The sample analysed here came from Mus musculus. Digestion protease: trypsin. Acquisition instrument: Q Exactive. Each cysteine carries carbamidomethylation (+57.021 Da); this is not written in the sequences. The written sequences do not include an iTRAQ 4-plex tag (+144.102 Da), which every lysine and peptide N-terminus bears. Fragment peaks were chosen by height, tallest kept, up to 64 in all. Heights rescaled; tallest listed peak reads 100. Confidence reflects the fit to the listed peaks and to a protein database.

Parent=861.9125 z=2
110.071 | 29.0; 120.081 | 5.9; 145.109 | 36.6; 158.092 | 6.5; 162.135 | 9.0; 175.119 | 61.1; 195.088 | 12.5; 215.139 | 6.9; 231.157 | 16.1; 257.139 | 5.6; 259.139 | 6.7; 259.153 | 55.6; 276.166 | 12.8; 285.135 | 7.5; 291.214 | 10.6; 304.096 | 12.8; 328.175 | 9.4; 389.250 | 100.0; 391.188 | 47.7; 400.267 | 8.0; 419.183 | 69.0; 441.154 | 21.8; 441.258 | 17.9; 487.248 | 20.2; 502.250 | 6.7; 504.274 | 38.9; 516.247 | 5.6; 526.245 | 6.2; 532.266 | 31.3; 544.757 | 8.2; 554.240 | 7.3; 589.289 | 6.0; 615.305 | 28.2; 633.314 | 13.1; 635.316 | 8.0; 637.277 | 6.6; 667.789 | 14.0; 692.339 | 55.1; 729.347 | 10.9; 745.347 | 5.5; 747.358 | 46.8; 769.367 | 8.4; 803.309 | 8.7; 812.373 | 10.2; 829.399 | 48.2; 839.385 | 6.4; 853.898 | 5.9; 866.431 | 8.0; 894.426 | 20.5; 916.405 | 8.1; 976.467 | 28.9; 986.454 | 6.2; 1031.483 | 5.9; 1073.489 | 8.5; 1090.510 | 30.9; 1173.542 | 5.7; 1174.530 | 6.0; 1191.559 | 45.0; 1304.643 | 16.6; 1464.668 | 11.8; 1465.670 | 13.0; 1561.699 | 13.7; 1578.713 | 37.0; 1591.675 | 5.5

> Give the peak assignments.
389.250  y3
419.183  b2
175.119  y1
259.153  b1
692.339  y6
829.399  y7
391.188  a2
747.358  b5
1191.559  y10
504.274  y4
145.109  cleaved tag
532.266  b3
1090.510  y9
110.071  immonium H
976.467  y8
615.305  b4-H2O
441.154  internal HGMD
894.426  b6
487.248  y4-NH3
1304.643  y11
231.157  a1
667.789  b10++
633.314  b4
1465.670  y12 isotope
276.166  y2
304.096  internal GMD
195.088  internal HG
1464.668  y12
729.347  b5-H2O
812.373  y7-NH3
1073.489  y9-NH3
544.757  b8++
635.316  y5
866.431  a6
285.135  internal FH
215.139  internal LT
259.139  y2-NH3
158.092  y1-NH3
1174.530  y10-NH3
1031.483  b7
120.081  immonium F
1173.542  y10-H2O
516.247  b7++
257.139  internal FH-CO

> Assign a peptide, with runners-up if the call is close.
NCLTNFHGMDLTR
Estimated confidence: very strong